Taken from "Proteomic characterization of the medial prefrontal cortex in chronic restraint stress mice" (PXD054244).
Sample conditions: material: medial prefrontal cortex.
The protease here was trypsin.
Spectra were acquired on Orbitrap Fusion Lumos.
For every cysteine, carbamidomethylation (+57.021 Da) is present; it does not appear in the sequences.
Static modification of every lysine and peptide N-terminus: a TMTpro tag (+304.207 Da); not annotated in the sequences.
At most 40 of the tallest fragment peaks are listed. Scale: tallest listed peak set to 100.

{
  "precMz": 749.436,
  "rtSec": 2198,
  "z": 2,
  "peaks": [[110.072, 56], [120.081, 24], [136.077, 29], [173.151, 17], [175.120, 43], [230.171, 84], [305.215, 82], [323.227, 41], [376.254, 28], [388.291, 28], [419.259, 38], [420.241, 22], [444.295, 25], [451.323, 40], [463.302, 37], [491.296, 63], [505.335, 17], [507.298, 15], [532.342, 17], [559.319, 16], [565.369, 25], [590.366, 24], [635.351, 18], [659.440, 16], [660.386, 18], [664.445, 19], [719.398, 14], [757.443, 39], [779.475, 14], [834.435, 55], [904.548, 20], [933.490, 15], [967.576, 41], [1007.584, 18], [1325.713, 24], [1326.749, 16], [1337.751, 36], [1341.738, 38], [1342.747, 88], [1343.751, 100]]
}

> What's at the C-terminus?
Residue: lysine (K).

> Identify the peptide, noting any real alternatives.
WVEDVNK [very high]

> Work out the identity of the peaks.
m/z 305.215: whole tag
m/z 451.323: y1
m/z 463.302: a1
m/z 491.296: b1
m/z 565.369: y2
m/z 590.366: b2
m/z 664.445: y3
m/z 719.398: b3
m/z 779.475: y4
m/z 834.435: b4
m/z 933.490: b5
m/z 1007.584: y6